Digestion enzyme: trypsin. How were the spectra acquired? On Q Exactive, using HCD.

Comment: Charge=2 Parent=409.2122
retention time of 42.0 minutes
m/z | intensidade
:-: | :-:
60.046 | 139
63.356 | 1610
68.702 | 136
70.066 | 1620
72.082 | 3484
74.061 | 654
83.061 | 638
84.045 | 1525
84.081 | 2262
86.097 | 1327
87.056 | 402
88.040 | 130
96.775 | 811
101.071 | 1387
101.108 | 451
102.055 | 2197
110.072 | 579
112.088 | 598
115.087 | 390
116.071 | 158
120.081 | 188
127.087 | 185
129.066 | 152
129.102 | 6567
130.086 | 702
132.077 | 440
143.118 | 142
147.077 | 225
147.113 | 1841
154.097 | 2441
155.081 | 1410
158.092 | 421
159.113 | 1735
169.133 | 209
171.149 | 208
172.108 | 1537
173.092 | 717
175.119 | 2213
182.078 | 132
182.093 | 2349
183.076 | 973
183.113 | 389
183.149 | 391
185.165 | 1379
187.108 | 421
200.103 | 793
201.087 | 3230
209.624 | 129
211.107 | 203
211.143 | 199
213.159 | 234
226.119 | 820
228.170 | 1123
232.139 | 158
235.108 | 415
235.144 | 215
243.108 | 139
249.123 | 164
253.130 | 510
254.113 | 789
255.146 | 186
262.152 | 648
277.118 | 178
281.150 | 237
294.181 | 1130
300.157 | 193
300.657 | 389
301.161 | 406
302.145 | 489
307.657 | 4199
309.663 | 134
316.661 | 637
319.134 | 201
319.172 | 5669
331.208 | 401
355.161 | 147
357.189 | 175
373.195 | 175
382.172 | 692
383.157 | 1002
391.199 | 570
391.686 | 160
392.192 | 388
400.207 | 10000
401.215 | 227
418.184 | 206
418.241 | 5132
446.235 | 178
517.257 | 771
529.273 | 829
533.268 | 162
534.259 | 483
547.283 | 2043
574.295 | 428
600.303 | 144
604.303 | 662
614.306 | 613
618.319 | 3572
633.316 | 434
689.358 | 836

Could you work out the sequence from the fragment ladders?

Charge 2+ and m/z 409.2122 put the neutral mass of the precursor at 816.410 Da.

y series read C-terminus first; origin at water plus a proton (19.018):
y1 175.119: +156.101 = R
y2 262.152: +87.033 = S
y3 319.172: +57.020 = G
y4 418.241: +99.069 = V
y5 547.283: +129.042 = E
y6 618.319: +71.036 = A
y7 689.358: +71.039 = A
Final y -> MH+: 128.06 = Q

This spectrum was matched to QAAEVGSR, which has a computed mass of 816.409 Da.

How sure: 0.99
Labelled peaks:
  400.21 p-H2O++
  319.17 y3
  418.24 y4
  618.32 y6
  72.08 imm. V
  201.09 internal AE
  182.09 b2-H2O
  175.12 y1
  102.06 imm. E
  547.28 y5
  172.11 a2
  84.05 imm. E-H2O
  101.07 a1
  383.16 b4-NH3
  183.08 b2-NH3
  689.36 y7
  529.27 y5-H2O
  200.10 b2
  254.11 b3-NH3
  173.09 internal AE-CO
  382.17 b4-H2O
  262.15 y2
  112.09 imm. R-NH3
  253.13 b3-H2O
  302.15 y3-NH3
  158.09 y1-NH3
  301.16 y3-H2O
  300.66 y6-H2O++
  401.22 y4-NH3
  300.16 internal AEV
  60.05 imm. S
  309.66 y6++
  209.62 y4++